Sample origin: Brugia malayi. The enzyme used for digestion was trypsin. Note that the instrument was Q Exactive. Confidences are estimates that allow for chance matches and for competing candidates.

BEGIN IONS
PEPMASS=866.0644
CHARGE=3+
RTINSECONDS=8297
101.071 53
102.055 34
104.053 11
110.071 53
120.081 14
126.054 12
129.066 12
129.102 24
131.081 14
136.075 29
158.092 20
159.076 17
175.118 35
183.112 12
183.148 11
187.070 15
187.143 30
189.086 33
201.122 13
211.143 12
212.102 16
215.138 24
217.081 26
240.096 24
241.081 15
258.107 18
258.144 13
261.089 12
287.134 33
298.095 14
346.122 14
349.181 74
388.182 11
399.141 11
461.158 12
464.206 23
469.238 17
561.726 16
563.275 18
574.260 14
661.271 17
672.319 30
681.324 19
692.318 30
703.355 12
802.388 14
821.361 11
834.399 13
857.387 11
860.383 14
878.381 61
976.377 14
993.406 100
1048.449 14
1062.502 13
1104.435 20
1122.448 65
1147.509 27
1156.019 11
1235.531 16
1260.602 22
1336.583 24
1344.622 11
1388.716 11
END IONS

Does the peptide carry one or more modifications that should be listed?
Yes, modified as follows: carbamidomethylation on C7 and deamidation on N15.

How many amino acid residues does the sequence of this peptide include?
23 residues long.

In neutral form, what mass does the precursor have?
2595.171 Da, calculated as (m/z − 1.00728) × 3.

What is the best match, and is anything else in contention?
1. TGQTVTC(cam)HYVLTLEN(deam)GEEVDSSR - confident

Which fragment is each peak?
993.406 y9
349.181 y3
1122.448 y10
878.381 y8
110.071 imm H
101.071 imm Q
175.118 y1
102.055 imm E
287.134 b3
187.143 internal LT-CO
672.319 b12-H2O++
692.318 y6
136.075 imm Y
1147.509 b10
215.138 internal LT
1336.583 y12
464.206 y4
1260.602 b11
158.092 y1-NH3
1104.435 y10-H2O
681.324 b12++
563.275 y5
159.076 b2
469.238 b5-H2O
561.726 y10++
1235.531 y11
187.070 internal GE
976.377 y9-NH3
802.388 b14++
574.260 b10++
298.095 internal C(cam)H
131.081 a2
860.383 prec-NH3+++
1048.449 b9
201.122 internal TV
461.158 internal C(cam)HY
183.112 internal TV-H2O
388.182 b4
821.361 y7
399.141 internal TC(cam)H
1344.622 b12-NH3